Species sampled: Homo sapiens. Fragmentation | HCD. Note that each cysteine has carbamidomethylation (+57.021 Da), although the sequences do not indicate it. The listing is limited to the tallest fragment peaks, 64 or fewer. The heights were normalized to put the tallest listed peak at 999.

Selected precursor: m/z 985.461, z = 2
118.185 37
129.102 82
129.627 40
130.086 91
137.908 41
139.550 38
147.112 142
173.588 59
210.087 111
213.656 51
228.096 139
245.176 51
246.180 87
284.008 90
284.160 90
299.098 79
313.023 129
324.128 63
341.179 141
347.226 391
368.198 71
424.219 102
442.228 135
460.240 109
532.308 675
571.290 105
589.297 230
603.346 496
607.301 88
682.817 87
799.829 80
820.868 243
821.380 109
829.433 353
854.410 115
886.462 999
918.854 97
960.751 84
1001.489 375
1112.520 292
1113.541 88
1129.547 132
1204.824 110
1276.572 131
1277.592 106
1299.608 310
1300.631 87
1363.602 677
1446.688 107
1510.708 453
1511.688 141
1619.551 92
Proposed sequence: GTSLTFSM(ox)QDGPEAGQTVK, near certain, 99%
Mods: oxidation on M8; Backbone bonds with an ion: 12 of 18; Protein's organism: Homo sapiens
Fragment ions: 129.10 = y1-H2O | 130.09 = y1-NH3 | 147.11 = y1 | 228.10 = b3-H2O | 246.18 = y2 | 341.18 = b4-H2O | 347.23 = y3 | 442.23 = b5-H2O | 460.24 = b5 | 532.31 = y5 | 589.30 = b6-H2O | 603.35 = y6 | 607.30 = b6 | 829.43 = y8 | 854.41 = y16-NH3++ | 886.46 = y9 | 1001.49 = y10 | 1112.52 = y11-NH3 | 1129.55 = y11 | 1276.57 = y12 | 1299.61 = y13-CH4SO | 1363.60 = y13 | 1446.69 = y14-CH4SO | 1510.71 = y14